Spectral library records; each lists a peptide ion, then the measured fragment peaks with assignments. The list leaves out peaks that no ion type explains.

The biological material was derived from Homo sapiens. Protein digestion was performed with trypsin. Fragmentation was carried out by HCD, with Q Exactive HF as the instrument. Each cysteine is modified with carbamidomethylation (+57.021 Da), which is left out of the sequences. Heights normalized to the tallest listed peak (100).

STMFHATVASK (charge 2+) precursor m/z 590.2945
129.102 100 <y1-H2O> | 130.086 58 <y1-NH3> | 147.112 73 <y1> | 161.092 36 <a2> | 171.076 23 <b2-H2O>
171.112 21 <int(VA)> | 189.086 49 <b2> | 201.123 18 <int(TV)> | 209.102 43 <int(HA)> | 216.134 19 <y2-H2O>
234.144 66 <y2> | 285.134 32 <int(FH)> | 302.116 34 <b3-H2O> | 305.181 34 <y3> | 357.200 35 <y7++>
505.296 22 <y5> | 576.258 27 <a5> | 576.333 45 <y6> | 604.253 19 <b5> | 675.291 23 <b6>
713.391 26 <y7> | 776.337 23 <b7>
Confidence: near certain

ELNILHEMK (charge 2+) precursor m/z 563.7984
129.102 20 <y1-H2O> | 130.086 18 <y1-NH3> | 147.112 24 <y1> | 200.139 27 <int(LN-CO)> | 215.138 100 <a2>
225.123 26 <b2-H2O> | 228.134 18 <int(LN)> | 243.134 16 <b2> | 249.098 6 <int(HE-H2O)> | 251.150 24 <int(LH)>
267.108 43 <int(HE)> | 278.153 12 <y2> | 339.166 35 <b3-H2O> | 357.176 11 <b3> | 364.233 8 <int(ILH)>
380.192 43 <int(LHE)> | 389.184 20 <y3-H2O> | 407.195 16 <y3> | 478.277 8 <int(NILH)> | 493.277 8 <int(ILHE)>
511.233 7 <int(LHEM)> | 544.253 46 <y4> | 657.335 32 <y5> | 702.393 6 <b6-H2O> | 770.419 11 <y6>
884.463 19 <y7>
Confidence: near certain

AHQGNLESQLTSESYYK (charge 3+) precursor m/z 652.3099
129.102 100 <y1-H2O> | 130.086 47 <y1-NH3> | 136.075 77 <Y immonium> | 147.112 72 <y1> | 209.103 35 <b2>
216.097 34 <int(SQ)> | 310.176 39 <y2> | 337.161 34 <b3> | 367.163 20 <b7-NH3++> | 473.241 29 <y3>
508.224 54 <b5> | 560.270 46 <y4> | 621.308 65 <b6> | 689.317 22 <y5> | 750.352 45 <b7>
776.345 43 <y6> | 877.394 49 <y7> | 990.478 42 <y8>
Confidence: near certain

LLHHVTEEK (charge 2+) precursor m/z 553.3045
129.102 100 <y1-H2O> | 130.086 64 <y1-NH3> | 147.112 65 <y1> | 199.180 35 <a2> | 209.139 32 <int(HV-CO)>
231.097 12 <int(TE)> | 237.134 40 <int(HV)> | 247.130 14 <int(HH-CO)> | 251.150 19 <b4++> | 258.144 56 <y2-H2O>
275.125 48 <int(HH)> | 276.155 34 <y2> | 346.223 16 <b3-H2O> | 364.233 52 <b3> | 371.689 24 <y6++>
374.192 16 <int(HHV)> | 387.186 16 <y3-H2O> | 440.218 47 <y7++> | 467.224 16 <int(HVTE)> | 473.297 17 <a4>
501.292 16 <b4> | 506.244 51 <y4> | 600.359 14 <b5> | 605.313 35 <y5> | 724.359 10 <y6-H2O>
742.370 59 <y6> | 879.429 20 <y7>
Confidence: near certain